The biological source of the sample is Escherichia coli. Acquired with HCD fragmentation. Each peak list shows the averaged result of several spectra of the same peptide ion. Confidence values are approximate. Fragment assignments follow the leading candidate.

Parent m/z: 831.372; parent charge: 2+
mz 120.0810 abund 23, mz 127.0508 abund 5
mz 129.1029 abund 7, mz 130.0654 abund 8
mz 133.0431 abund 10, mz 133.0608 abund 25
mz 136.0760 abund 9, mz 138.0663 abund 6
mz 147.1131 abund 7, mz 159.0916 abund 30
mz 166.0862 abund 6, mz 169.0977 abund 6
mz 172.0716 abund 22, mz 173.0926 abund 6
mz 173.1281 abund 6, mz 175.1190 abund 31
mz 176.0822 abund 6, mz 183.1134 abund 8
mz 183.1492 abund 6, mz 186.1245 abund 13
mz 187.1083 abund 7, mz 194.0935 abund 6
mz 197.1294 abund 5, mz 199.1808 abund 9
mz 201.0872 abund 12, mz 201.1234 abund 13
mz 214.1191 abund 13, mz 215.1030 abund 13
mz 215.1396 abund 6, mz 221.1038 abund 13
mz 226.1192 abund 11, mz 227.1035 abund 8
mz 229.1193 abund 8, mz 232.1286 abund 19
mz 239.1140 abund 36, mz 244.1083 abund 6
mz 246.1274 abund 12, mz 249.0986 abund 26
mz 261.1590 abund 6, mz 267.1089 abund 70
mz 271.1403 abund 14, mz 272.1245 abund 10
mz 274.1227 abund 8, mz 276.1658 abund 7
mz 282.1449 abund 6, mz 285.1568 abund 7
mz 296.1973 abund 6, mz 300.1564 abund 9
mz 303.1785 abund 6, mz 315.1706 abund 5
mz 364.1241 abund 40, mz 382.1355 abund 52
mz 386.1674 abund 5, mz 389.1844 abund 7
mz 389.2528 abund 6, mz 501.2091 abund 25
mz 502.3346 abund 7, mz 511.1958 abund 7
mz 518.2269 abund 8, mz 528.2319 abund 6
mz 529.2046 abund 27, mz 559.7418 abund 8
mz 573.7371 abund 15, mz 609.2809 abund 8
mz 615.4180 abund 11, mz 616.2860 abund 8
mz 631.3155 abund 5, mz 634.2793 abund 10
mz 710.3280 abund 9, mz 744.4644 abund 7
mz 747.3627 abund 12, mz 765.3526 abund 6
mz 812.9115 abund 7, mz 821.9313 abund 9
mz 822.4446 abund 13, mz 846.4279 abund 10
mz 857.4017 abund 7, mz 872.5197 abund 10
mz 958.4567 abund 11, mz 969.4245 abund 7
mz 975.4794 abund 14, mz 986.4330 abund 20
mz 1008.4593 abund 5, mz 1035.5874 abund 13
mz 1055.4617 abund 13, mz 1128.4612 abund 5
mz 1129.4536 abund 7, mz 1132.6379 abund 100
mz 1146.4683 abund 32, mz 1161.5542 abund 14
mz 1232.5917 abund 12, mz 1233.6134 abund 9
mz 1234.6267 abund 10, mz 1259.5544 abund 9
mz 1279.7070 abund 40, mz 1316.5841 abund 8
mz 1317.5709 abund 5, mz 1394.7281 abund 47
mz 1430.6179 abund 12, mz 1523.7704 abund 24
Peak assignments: 133.06 y1 +N, 232.13 y2 +V, 244.11 b2 +WG, 609.28 b5 +IDH, 710.33 b6 +T, 857.40 b7 +F, 986.43 b8 +E, 1146.47 b9 +C[+57.0215], 573.74 b9^2+, 1259.55 b10 +I, 1316.58 b11 +G, 1430.62 b12 +N, 765.35 b13^2+ +V, 214.12 y2-18, 215.10 y2-17, 386.17 y4-17, 1128.46 b9-18, 120.08 imm F, 133.04 imm C(cam), 159.09 imm W, 1129.45 b9-18 iso1, 1317.57 b11 iso1
Match: WGIDHTFEC[+57.0215]IGNVN - confident, 99%
Modified residues: carbamidomethylation on C9 | Chemical formula: C73H104N20O23S | Calculated monoisotopic mass: 1660.7304 Da | From protein: S-(hydroxymethyl)glutathione dehydrogenase (frmA, P25437) | Residues: 255-268 | Taxon: Escherichia coli